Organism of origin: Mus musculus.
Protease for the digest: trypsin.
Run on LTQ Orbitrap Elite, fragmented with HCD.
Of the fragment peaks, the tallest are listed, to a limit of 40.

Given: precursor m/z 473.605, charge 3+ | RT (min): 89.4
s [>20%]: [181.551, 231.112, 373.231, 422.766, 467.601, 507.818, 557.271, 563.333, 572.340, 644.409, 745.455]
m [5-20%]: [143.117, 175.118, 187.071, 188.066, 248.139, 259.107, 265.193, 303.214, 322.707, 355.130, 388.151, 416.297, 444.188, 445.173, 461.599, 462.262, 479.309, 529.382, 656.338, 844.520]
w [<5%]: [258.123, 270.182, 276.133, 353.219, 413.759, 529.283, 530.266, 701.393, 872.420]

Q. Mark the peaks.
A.
175.118: y1
303.214: y2
416.297: y3
529.382: y4
265.193: y4 2+
644.409: y5
322.707: y5 2+
745.455: y6
373.231: y6 2+
844.520: y7
422.766: y7 2+
479.309: y8 2+
507.818: y9 2+
572.340: y10 2+
276.133: b2
413.759: y7-H2O 2+
563.333: y10-H2O 2+
258.123: b2-H2O
259.107: b2-NH3
388.151: b3-NH3
444.188: b4-H2O
445.173: b4-NH3
557.271: b5-H2O
656.338: b6-H2O
872.420: b8-H2O
248.139: a2
467.601: prec-H2O 3+
187.071: internal-EG
270.182: internal-GIV

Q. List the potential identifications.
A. QFEGIVTDLIKR (prob. 99%)

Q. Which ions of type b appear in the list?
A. b2.